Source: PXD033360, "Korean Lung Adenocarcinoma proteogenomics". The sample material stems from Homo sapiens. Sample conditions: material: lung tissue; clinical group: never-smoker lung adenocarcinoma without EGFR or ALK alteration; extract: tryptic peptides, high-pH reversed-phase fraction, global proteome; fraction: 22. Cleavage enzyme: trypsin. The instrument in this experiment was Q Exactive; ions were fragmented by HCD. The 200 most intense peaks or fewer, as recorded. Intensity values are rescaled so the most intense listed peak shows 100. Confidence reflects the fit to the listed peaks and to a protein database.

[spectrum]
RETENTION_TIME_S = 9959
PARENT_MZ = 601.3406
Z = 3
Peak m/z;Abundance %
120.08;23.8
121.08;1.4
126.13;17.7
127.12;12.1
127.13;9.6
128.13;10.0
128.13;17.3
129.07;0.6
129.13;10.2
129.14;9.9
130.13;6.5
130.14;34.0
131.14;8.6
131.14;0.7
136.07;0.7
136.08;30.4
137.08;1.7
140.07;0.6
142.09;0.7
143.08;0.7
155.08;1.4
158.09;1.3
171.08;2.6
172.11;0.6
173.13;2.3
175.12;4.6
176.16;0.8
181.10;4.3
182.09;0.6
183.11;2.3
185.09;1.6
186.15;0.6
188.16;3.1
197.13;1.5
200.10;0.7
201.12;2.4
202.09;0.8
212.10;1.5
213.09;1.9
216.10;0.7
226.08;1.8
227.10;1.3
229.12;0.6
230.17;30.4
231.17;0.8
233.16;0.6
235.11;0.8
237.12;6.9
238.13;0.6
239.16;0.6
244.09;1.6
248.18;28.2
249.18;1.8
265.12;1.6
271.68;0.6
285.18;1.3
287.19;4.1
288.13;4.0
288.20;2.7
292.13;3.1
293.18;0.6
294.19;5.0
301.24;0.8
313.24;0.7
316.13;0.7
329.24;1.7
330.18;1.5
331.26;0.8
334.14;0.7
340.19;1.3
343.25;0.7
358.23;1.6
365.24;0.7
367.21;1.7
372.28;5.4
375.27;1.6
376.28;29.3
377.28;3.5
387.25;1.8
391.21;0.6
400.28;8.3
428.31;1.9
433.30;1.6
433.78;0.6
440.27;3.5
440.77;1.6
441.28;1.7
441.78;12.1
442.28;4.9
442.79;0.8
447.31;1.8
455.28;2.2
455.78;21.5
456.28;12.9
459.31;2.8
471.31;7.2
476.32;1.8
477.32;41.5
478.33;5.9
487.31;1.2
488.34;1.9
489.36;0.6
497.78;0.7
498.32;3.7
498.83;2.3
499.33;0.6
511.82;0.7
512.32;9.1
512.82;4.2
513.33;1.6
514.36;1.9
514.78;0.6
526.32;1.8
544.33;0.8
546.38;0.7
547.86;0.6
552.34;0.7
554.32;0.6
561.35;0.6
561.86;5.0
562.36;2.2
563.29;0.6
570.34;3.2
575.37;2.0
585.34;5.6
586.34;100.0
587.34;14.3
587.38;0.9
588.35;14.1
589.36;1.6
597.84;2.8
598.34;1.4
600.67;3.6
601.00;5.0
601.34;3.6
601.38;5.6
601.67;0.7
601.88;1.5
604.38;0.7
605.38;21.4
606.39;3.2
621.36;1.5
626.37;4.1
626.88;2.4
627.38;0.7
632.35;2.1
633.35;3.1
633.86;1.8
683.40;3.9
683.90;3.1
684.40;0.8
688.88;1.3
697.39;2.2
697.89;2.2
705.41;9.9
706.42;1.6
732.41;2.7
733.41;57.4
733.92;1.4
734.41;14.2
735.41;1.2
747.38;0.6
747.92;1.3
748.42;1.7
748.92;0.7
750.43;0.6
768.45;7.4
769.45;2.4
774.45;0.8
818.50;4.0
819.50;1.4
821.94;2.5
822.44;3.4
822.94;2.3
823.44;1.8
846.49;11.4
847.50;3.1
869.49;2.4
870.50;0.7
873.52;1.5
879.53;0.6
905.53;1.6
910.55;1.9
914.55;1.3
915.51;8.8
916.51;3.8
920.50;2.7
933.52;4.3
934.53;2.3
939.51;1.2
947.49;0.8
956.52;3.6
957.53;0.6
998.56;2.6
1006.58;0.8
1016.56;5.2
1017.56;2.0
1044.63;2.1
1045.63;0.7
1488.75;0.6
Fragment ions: 376.28 is y1 +K[TMT6plex], 477.32 is y2 +T, 239.16 is y2^2, 605.38 is y3 +Q, 768.45 is y4 +Y, 869.49 is y5 +T, 956.52 is y6 +S, 287.19 is b1 +[TMT6plex]-G, 400.28 is b2 +I, 471.31 is b3 +A, 586.34 is b4 +D, 733.41 is b5 +F, 846.49 is b6 +L, 933.52 is b7 +S, 459.31 is y2-H2O, 588.35 is y3-NH3, 294.19 is y3-H2O^2, 750.43 is y4-H2O, 915.51 is b7-H2O, 1016.56 is b8-H2O, 372.28 is a2, 705.41 is a5, 818.50 is a6, 905.53 is a7, 173.13 is int(LS-CO), 183.11 is int(LS-H2O), 201.12 is int(LS), 237.12 is int(TY-CO), 265.12 is int(TY), 292.13 is int(YQ), 334.14 is int(ADF), 120.08 is immonium F, 136.08 is immonium Y, 230.17 is whole tag, 126.13 is tag reporter, 127.12 is tag reporter, 127.13 is tag reporter, 128.13 is tag reporter, 128.13 is tag reporter, 129.13 is tag reporter, 129.14 is tag reporter, 130.13 is tag reporter, 130.14 is tag reporter, 131.14 is tag reporter, 131.14 is tag reporter, 121.08 is immonium F 13C, 137.08 is immonium Y 13C, 231.17 is whole tag 13C, 238.13 is int(TY-CO) 13C, 377.28 is y1 13C, 478.33 is y2 13C, 587.34 is b4 13C, 589.36 is y3-NH3 13C, 606.39 is y3 13C, 706.42 is a5 13C, 734.41 is b5 13C, 735.41 is b5 13C2, 769.45 is y4 13C, 819.50 is a6 13C, 847.50 is b6 13C, 870.50 is y5 13C, 916.51 is b7-H2O 13C, 934.53 is b7 13C, 957.53 is y6 13C, 1017.56 is b8-H2O 13C
Candidates:
1) [TMT6plex]-GIADFLSTYQTK[TMT6plex] [near certain]
Intensity explained: 68%
Bonds covered: 11 of 11
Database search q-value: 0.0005
From protein: Fibrinogen gamma chain (FGG, P02679)
Neutral mass: 1801.000 Da
Residues whose order the peaks leave open: none